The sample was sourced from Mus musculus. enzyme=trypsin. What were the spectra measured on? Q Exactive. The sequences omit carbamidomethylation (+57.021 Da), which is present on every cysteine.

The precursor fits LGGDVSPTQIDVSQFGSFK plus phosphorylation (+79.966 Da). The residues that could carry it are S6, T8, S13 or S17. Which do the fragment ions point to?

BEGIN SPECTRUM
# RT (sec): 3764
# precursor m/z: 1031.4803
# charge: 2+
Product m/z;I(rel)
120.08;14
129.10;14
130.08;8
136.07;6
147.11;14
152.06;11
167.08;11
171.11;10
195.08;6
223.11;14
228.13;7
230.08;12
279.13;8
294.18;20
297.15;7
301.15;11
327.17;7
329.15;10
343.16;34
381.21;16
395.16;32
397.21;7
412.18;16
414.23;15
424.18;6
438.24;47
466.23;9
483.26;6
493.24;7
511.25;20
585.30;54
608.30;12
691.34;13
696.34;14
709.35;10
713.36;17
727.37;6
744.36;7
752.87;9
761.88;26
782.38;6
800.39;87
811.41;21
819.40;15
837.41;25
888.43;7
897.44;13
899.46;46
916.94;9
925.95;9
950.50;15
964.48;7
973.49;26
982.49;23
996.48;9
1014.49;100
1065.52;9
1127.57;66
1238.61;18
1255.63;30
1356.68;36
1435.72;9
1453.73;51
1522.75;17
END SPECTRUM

y13++ at 727.37, y12 at 1356.68 and y13 at 1453.73 can be matched with the modification on S6, but not with it on T8. With the modification on S6 there is a fit to y7 at 800.39, y9 at 1014.49 and y10 at 1127.57; with it on S13 there is not. For y7 at 800.39, y9 at 1014.49 and y10 at 1127.57, S6 gives a match and placement on S17 gives none. The modification sits at S6, so the peptide is LGGDVS(ph)PTQIDVSQFGSFK.

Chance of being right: 99%
Assignments:
y9 1014.49
y7 800.39
y10 1127.57
y5 585.30
y13 1453.73
y4 438.24
y8 899.46
y12 1356.68
b4 343.16
y11 1255.63
y14-H3PO4++ 761.88
b9-H3PO4 837.41
p-H3PO4++ 982.49
y15-H3PO4++ 811.41
y2 294.18
b6-H3PO4 511.25
y11-NH3 1238.61
y14-H3PO4 1522.75
y6 713.36
y3 381.21
b10-H3PO4 950.50
y1 147.11
y1-H2O 129.10
imm(F) 120.08
y6-NH3 696.34
y17-H3PO4++ 897.44
b7-H3PO4 608.30
b8-H3PO4 709.35
b2 171.11
int. GGDV 329.15
y13-H2O 1435.72
y18-H3PO4++ 925.95
b11-H3PO4 1065.52
y9-H2O 996.48
y1-NH3 130.08
b3 228.13
int. PTQ 327.17
y13++ 727.37
y7-H2O 782.38